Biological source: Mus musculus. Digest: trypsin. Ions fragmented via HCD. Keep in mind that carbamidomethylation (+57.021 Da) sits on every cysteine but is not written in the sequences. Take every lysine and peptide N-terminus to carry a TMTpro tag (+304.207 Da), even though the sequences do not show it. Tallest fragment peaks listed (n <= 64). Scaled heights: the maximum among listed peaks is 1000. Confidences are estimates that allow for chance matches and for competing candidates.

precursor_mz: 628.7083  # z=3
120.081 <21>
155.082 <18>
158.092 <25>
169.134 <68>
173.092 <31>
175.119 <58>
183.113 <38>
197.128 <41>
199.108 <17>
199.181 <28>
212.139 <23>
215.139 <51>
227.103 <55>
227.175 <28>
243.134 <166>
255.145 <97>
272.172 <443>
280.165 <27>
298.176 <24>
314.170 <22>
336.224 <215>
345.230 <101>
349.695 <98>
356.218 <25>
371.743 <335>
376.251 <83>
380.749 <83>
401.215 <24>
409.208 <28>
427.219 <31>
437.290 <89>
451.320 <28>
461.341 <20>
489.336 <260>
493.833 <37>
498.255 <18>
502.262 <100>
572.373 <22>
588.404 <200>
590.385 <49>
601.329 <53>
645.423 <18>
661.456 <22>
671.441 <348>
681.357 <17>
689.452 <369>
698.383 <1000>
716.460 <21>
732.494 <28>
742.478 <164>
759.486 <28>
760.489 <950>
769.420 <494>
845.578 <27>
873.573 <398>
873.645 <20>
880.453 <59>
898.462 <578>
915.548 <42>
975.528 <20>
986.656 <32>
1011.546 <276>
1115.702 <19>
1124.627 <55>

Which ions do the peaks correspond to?
m/z 175.119: y1 +R
m/z 272.172: y2 +P
m/z 401.215: y3 +E
m/z 502.262: y4 +T
m/z 601.329: y5 +V
m/z 698.383: y6 +P
m/z 349.695: y6^2+
m/z 769.420: y7 +A
m/z 898.462: y8 +E
m/z 1011.546: y9 +L
m/z 1124.627: y10 +I
m/z 376.251: b1 +A
m/z 489.336: b2 +L
m/z 588.404: b3 +V
m/z 689.452: b4 +T
m/z 760.489: b5 +A
m/z 873.573: b6 +I
m/z 986.656: b7 +L
m/z 1115.702: b8 +E
m/z 158.092: y1-17
m/z 255.145: y2-17
m/z 681.357: y6-17
m/z 880.453: y8-18
m/z 671.441: b4-18
m/z 742.478: b5-18
m/z 461.341: a2
m/z 661.456: a4
m/z 732.494: a5
m/z 845.578: a6
m/z 155.082: TA-18 internal
m/z 169.134: PV-28 internal
m/z 173.092: TA internal
m/z 197.128: PV internal
m/z 199.108: EP-28 internal
m/z 199.181: IL-28 internal
m/z 215.139: LE-28 internal
m/z 227.103: EP internal
m/z 227.175: IL internal
m/z 243.134: LE internal
m/z 280.165: PVT-18 internal
m/z 298.176: PVT internal
m/z 314.170: LEA internal
m/z 356.218: ILE internal
m/z 427.219: PVTE internal

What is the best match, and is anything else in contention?
- ALVTAILEAPVTEPR, 99%

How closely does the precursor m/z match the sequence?
Calculated m/z 628.7090 implies an error of -1.2 ppm.

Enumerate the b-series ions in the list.
b1, b2, b3, b4, b5, b6, b7 and b8.

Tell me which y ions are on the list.
y1, y2, y3, y4, y5, y6, y7, y8, y9 and y10.

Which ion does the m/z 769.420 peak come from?
m/z 769.420 is due to y7, that is, the last 7 residues (APVTEPR), charge 1+.